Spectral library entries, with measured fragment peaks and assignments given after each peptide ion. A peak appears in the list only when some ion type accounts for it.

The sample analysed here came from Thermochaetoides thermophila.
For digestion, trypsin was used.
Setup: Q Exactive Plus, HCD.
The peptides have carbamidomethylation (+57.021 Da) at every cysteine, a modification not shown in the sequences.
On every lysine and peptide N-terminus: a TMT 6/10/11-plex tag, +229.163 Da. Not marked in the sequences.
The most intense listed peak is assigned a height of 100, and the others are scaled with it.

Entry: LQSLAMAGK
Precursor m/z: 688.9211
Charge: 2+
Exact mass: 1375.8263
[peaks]
(230.170 100) cleaved tag
(315.258 28) a1
(343.253 48) b1
(376.274 37) y1
(433.296 25) y2
(443.317 6) a2
(471.312 32) b2
(504.333 33) y3
(530.350 5) a3
(558.344 25) b3
(635.373 31) y4
(643.434 10) a4
(671.429 34) b4
(679.920 10) parent-H2O 2+
(680.412 16) parent-NH3 2+
(706.410 42) y5
(742.465 34) b5
(819.495 15) y6
(873.504 28) b6
(906.527 38) y7
(944.542 19) b7
(1001.567 7) b8
(1016.578 6) y8-H2O
(1017.560 9) y8-NH3
(1034.586 44) y8
END
Reliability: 0.99

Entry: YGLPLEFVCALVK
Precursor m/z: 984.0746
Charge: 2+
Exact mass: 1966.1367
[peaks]
(120.081 6) imm. F
(136.075 3) imm. Y
(183.149 3) internal-LP-CO
(211.143 5) internal-LP
(230.170 46) cleaved tag
(340.186 7) internal-PLE
(345.158 2) internal-CAL
(365.238 9) a1
(376.275 52) y1
(393.232 20) b1
(422.258 2) a2
(450.254 52) b2
(475.343 28) y2
(487.253 6) internal-PLEF
(535.343 48) a3
(563.338 100) b3
(586.324 4) internal-PLEFV
(588.427 16) y3
(659.465 15) y4
(745.479 6) a5
(746.349 3) internal-PLEFVC
(773.473 17) b5
(819.495 30) y5
(874.524 5) a6
(902.518 31) b6
(918.562 17) y6
(975.067 5) parent-H2O 2+
(1021.591 4) a7
(1049.585 19) b7
(1065.631 20) y7
(1148.654 14) b8
(1194.673 12) y8
(1307.760 4) y9
(1308.692 6) b9
(1379.723 9) b10
(1404.809 50) y10
(1492.806 7) b11
(1493.806 8) b11 M+1
(1574.918 4) y12
(1591.883 4) b12
END
Reliability: 0.99

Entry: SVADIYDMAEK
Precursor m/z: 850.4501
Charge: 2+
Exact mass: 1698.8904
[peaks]
(136.075 3) imm. Y
(230.170 57) cleaved tag
(289.206 8) a1
(317.201 26) b1
(376.275 39) y1
(388.275 13) a2
(398.260 3) b2-H2O
(416.269 26) b2
(459.313 3) a3
(487.306 17) b3
(505.317 22) y2
(576.354 16) y3
(602.333 100) b4
(687.418 5) a5
(707.394 55) y4
(715.418 30) b5
(822.421 21) y5
(841.447 18) parent-H2O 2+
(878.482 14) b6
(985.484 39) y6
(993.506 64) b7
(1098.567 43) y7
(1124.546 15) b8
(1195.584 16) b9
(1213.594 21) y8
(1284.633 24) y9
(1296.635 2) a10
(1324.623 14) b10
(1383.697 10) y10
END
Reliability: 0.99

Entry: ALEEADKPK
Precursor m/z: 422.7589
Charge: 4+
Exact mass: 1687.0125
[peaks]
(102.055 18) imm. E
(187.071 4) internal-AD
(230.169 100) cleaved tag
(237.167 24) y2 2+
(273.212 9) a1
(301.206 42) b1
(376.274 61) y1
(386.295 11) a2
(414.290 70) b2
(415.796 35) y3 2+
(455.317 7) y2-H2O
(473.330 72) y2
(508.827 35) y5 2+
(515.341 12) a3
(543.333 75) b3
(564.344 8) y6-H2O 2+
(573.349 16) y6 2+
(608.352 7) b7 2+
(644.381 10) a4
(654.365 5) b4-H2O
(672.375 49) b4
(743.413 4) b5
(858.439 7) b6
END
Reliability: 0.99

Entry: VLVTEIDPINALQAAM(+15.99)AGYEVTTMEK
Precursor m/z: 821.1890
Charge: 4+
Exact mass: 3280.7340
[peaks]
(136.075 18) imm. Y
(183.149 24) internal-PI-CO
(211.143 10) internal-PI
(230.170 14) cleaved tag
(325.186 18) internal-PIN
(329.237 5) b1
(376.275 49) y1
(396.222 8) internal-PINA
(442.321 9) b2
(487.304 7) y2-H2O
(505.317 58) y2
(541.389 14) b3
(636.357 42) y3
(642.439 8) b4
(737.405 38) y4
(771.481 33) b5
(838.452 45) y5
(884.564 24) b6
(937.521 16) y6
(981.576 12) b7-H2O
(999.590 100) b7
(1066.567 10) y7
(1209.728 11) b9
(1286.653 8) y9
(1394.813 8) b11
(1507.882 6) b12
END
Reliability: 0.99